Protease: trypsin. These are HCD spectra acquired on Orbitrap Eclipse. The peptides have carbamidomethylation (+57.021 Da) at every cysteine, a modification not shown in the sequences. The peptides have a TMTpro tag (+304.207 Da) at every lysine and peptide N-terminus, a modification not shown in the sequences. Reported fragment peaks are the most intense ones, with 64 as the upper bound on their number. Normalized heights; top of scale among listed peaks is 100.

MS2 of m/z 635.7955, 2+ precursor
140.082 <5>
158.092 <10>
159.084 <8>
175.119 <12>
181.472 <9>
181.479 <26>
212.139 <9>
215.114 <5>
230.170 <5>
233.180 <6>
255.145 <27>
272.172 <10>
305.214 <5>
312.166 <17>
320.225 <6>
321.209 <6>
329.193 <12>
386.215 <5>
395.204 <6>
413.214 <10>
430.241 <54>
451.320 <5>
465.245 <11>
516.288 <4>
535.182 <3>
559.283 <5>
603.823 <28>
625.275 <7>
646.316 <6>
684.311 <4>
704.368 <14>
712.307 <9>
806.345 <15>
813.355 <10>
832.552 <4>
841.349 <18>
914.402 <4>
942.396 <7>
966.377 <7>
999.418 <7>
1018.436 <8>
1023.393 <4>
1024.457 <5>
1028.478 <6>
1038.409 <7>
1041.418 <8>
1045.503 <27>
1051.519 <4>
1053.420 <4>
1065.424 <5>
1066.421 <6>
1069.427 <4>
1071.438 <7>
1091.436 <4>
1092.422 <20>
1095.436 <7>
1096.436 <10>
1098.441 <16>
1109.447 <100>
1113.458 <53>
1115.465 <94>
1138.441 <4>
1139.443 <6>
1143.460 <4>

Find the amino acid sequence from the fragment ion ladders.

Precursor record: m/z 635.7955 | charge 2+ | neutral mass 1269.576 Da.

y ions read from the C-terminal end; the starting point is water plus a proton (19.018):
y1 175.119: +156.101 = R
y2 272.172: +97.053 = P
y3 329.193: +57.021 = G
y4 430.241: +101.048 = T
y5 559.283: +129.042 = E
y6 646.316: +87.033 = S
y7 806.345: +160.029 = C(+57.02)
From the last y ion up to MH+: 464.24 = C(+57.02) with the terminal +304.21

b ladder as read from the N-terminus, with a proton (1.007) as the base:
b1 465.245: +464.238 = C(+57.02) with the terminal +304.21
b2 625.275: +160.030 = C(+57.02)
b3 712.307: +87.032 = S
b4 841.349: +129.042 = E
b5 942.396: +101.047 = T
b6 999.418: +57.022 = G
The last b ion falls 253.16 short of MH+ minus water, which corresponds to perhaps P + R (order unknown)

The match is CCSETGPR (calculated mass 1269.577 Da).

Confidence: 99%
Assigned peaks: 430.241 y4+, 255.145 y2-NH3+, 841.349 b4+, 312.166 y3-NH3+, 806.345 y7+, 175.119 y1+, 329.193 y3+, 465.245 b1+, 413.214 y4-NH3+, 272.172 y2+, 158.092 y1-NH3+, 813.355 a4+, 712.307 b3+, 999.418 b6+, 625.275 b2+, 942.396 b5+, 646.316 y6+, 559.283 y5+, 305.214 intact tag, 914.402 a5+, 684.311 a3+